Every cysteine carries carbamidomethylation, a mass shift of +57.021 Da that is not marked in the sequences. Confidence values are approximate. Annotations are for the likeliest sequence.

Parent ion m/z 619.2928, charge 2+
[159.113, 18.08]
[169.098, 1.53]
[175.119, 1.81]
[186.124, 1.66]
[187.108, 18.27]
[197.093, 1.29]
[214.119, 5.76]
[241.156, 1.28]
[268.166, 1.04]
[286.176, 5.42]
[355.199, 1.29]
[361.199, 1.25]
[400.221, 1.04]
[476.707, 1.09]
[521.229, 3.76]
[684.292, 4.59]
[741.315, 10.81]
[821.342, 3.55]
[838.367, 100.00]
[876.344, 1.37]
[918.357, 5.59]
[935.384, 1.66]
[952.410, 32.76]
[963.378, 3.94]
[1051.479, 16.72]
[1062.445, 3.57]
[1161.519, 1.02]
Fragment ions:
175.119	y1
361.199	y2
521.229	y3
684.292	y4
741.315	y5
838.367	y6
952.410	y7
476.707	y7^2
1051.479	y8
187.108	b2
286.176	b3
400.221	b4
821.342	y6-NH3
935.384	y7-NH3
169.098	b2-H2O
268.166	b3-H2O
159.113	a2
186.124	int. VN-CO
214.119	int. VN
First choice: SVVNPGYCWR, almost certain, 99%
PTMs: only the fixed ones
Calculated monoisotopic mass: 1236.5710 Da
Intensity explained: 92%
Neutral mass: 1236.571 Da

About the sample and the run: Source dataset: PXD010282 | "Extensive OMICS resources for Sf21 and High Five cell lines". Organisms in this study: Spodoptera frugiperda and Trichoplusia ni. Sample conditions: strain: High Five; material: cells; extract: tryptic peptides, high pH reversed-phase prefractionated; method: MaxQuant Andromeda peak list, HCD FTMS. Peptides were generated by digestion with trypsin. Multiply charged fragments may be listed at their singly charged m/z, since the data were charge-deconvoluted.